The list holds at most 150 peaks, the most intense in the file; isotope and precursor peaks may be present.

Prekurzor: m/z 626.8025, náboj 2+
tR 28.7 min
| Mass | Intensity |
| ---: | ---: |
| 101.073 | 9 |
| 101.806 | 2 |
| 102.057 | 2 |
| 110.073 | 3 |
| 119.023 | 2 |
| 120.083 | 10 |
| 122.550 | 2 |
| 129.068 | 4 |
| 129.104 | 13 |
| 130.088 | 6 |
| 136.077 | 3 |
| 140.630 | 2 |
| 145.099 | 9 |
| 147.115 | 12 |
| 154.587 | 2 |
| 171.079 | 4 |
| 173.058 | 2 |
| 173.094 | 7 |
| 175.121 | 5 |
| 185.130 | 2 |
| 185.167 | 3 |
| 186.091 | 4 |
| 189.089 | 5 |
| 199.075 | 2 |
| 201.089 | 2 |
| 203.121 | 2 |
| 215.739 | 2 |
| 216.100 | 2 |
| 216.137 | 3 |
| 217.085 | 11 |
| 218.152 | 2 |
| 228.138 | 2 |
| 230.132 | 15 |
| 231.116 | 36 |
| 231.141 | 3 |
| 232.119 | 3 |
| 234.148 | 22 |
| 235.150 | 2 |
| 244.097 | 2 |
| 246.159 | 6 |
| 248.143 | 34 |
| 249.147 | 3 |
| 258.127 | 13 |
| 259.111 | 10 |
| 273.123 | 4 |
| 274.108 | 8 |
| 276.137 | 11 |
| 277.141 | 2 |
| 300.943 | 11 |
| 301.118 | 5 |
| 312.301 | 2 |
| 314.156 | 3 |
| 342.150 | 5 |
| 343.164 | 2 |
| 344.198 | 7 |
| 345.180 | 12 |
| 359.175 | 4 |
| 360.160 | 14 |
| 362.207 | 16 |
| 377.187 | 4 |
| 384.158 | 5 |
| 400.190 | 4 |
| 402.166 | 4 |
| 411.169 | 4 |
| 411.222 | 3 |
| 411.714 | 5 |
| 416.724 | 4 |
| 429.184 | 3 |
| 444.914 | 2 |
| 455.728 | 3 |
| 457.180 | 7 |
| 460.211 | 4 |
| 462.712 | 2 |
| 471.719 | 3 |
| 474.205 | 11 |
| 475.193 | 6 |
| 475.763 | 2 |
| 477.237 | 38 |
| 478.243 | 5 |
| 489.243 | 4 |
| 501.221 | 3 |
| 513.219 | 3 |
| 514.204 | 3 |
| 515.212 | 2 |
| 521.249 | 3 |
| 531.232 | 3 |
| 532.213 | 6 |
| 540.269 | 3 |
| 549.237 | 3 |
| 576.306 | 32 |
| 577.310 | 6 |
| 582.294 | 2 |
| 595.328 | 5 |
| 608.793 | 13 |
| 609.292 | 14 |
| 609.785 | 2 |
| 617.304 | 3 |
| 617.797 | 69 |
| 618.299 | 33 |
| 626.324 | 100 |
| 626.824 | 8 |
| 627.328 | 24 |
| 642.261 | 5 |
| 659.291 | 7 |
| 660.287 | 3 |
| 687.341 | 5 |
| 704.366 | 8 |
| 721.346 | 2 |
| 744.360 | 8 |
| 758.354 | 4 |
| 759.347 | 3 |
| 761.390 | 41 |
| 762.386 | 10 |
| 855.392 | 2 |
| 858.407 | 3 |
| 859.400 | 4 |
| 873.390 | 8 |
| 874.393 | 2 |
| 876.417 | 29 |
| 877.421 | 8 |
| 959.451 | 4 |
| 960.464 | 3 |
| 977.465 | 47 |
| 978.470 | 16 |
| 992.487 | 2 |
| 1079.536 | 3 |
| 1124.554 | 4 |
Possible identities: {"QFTDGQVDQSK": "very strong, 99%"}
Chemical formula: C52H81N15O21
Precursor mass error: +13.8 ppm
Cleavages seen: 9 of 10
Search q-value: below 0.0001
Neutral mass: 1251.590 Da
Stretches of unproven order: Q1-F2
Explained peaks: precursor-H2O^2 (617.797), y9 (977.465), y7 (761.390), y4 (477.237), a2 (248.143), precursor-H2O^2 isotope (618.299), y5 (576.306), y8 (876.417), y2 (234.148), y3 (362.207), y9 isotope (978.470), b3-NH3 (360.160), y1-H2O (129.104), b2-H2O (258.127), y1 (147.115), y3-NH3 (345.180), int TD (217.085), b2 (276.137), b4-H2O (474.205), Imm-F (120.083), y7 isotope (762.386), b2-NH3 (259.111), a1 (101.073), b8-H2O (873.390), y7-NH3 (744.360), y8 isotope (877.421), int TDG (274.108), y6 (704.366), b6-H2O (659.291), y3-H2O (344.198), y5 isotope (577.310), y1-NH3 (130.088), b4-NH3 (475.193), b5-NH3 (532.213), y4 isotope (478.243), int DGQ (301.118), int TD-CO (189.089), y6-NH3 (687.341), int GQ (186.091), int DGQV (400.190), b3-H2O (359.175), y4-NH3 (460.211), y9-H2O (959.451), b7-H2O (758.354), int TDGQ (402.166), b3 (377.187), b5 (549.237), y2-H2O (216.137), b7-NH3 (759.347), b5-H2O (531.232), a2 isotope (249.147), y8-H2O (858.407), int QV (228.138), y2 isotope (235.150), int QVD (343.164), b2 isotope (277.141), b8-H2O isotope (874.393), int DG (173.058), int DQ (244.097), int TD-H2O (199.075), int QS (216.100)

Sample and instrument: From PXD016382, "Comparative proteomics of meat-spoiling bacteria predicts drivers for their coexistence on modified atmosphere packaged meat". Recorded for this sample: material: bacterial cells; medium: meat simulation medium; time: exponential growth phase. Protease for the digest: trypsin. Acquisition details: instrument Q Exactive HF-X, fragmentation HCD.